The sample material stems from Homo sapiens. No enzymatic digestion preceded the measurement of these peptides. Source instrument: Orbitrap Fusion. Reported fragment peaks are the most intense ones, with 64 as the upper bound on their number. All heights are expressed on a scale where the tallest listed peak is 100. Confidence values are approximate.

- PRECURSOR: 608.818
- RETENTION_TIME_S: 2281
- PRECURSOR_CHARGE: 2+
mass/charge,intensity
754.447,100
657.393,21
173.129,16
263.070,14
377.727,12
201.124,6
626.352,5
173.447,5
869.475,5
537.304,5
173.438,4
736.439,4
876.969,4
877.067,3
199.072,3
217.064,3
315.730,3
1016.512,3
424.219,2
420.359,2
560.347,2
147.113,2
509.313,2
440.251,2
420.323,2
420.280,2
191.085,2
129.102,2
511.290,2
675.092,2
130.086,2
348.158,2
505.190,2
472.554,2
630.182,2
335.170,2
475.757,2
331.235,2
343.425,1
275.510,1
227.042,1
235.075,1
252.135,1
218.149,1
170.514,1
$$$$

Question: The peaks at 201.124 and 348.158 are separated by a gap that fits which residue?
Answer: The peaks are 147.034 apart, matching methionine (M) with oxidation with residue mass 147.035.

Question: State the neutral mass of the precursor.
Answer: 1215.621 Da, i.e. (m/z − 1.00728) × 2.

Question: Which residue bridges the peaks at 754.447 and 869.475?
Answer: Observed difference: 115.028. Matching residue: aspartate (D). Residue mass: 115.027.

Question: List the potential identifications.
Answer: SLM(+15.99)DPPGTALAK
Certainty: 99%
Not ruled out: none close

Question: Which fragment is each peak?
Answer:
* 129.102 = y1-H2O
* 130.086 = y1-NH3
* 147.113 = y1
* 173.129 = a2
* 201.124 = b2
* 218.149 = y2
* 235.075 = internal M(+15.99)D-CO
* 252.135 = internal PPG
* 263.070 = internal M(+15.99)D
* 331.235 = y3
* 348.158 = b3
* 377.727 = y8(2+)
* 424.219 = internal PPGTA
* 440.251 = internal PGTAL
* 511.290 = internal PGTALA
* 537.304 = internal PPGTAL
* 560.347 = y6
* 657.393 = y7
* 736.439 = y8-H2O
* 754.447 = y8
* 869.475 = y9
* 1016.512 = y10